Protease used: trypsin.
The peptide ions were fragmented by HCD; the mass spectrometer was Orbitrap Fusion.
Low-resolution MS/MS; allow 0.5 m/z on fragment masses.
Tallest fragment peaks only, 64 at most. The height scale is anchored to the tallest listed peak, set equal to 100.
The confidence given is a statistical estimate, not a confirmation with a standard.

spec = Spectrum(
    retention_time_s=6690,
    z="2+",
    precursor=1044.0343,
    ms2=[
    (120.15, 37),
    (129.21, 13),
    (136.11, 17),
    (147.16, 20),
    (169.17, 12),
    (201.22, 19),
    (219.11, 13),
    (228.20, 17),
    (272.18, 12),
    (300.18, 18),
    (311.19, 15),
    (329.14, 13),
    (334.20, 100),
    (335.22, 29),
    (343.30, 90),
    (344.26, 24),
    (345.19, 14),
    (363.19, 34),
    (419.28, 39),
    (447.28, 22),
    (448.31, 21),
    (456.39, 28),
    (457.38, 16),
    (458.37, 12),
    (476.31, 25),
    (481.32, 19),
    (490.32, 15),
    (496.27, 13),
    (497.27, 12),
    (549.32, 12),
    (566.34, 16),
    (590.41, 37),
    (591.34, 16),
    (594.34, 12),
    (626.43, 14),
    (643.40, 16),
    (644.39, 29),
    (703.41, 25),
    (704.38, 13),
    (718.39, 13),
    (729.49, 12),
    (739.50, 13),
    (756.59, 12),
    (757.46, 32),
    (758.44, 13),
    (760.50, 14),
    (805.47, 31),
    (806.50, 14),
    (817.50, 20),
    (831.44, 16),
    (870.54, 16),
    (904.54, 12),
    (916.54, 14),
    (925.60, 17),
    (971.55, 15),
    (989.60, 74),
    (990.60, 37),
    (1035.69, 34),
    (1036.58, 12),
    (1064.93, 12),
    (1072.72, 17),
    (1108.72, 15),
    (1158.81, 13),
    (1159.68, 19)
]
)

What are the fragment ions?
129.21 -> y1-H2O | 136.11 -> imm Y | 147.16 -> y1 | 201.22 -> b2-H2O | 219.11 -> b2 | 228.20 -> y2-H2O | 334.20 -> b3 | 343.30 -> y3 | 419.28 -> a4 | 447.28 -> b4 | 456.39 -> y4 | 566.34 -> a5 | 594.34 -> b5 | 729.49 -> a6 | 757.46 -> b6 | 758.44 -> b6 M+1 | 925.60 -> y8 | 1072.72 -> y9 | 1159.68 -> y10

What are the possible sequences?
FADIFYGNSFNNQLLPVK
Posterior probability: 99%

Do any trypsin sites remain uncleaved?
There are none.

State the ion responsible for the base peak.
The peak at m/z 334.20 comes from b3, that is, the first 3 residues (FAD), charge 1+.

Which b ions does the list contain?
b2, b3, b4, b5 and b6.